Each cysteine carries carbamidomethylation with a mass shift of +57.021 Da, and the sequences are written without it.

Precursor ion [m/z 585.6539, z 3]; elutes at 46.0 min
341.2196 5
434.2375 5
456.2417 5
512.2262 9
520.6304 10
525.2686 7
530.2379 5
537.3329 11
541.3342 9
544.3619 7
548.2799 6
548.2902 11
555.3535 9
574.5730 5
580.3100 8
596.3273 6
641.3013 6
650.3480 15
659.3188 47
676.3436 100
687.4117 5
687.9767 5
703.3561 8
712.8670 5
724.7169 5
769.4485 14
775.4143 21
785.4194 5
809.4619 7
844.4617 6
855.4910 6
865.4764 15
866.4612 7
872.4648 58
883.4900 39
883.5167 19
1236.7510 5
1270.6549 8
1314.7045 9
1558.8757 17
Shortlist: {"LSLQIVDNPVQNGMVK": 0.90}
Modifications: none; Intensity explained: 64%; Bonds covered: 7 of 15
Annotated peaks: 676.3436: y6, 872.4648: y8, 659.3188: y6-NH3, 883.4900: b8, 775.4143: y7, 865.4764: b8-H2O, 769.4485: b7, 537.3329: b5-H2O, 548.2902: y5, 555.3535: b5, 866.4612: b8-NH3, 855.4910: a8, 434.2375: y4, 712.8670: y13-NH3²⁺, 341.2196: int(QIV)

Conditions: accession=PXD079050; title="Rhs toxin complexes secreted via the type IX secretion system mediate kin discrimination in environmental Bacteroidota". The sample is from Chryseobacterium nematophagum. Recorded for this sample: material: culture supernatant (secreted proteins); genotype: wild type; time: overnight culture; extract: TCA precipitation. The sample was digested using trypsin. Source instrument: timsTOF HT.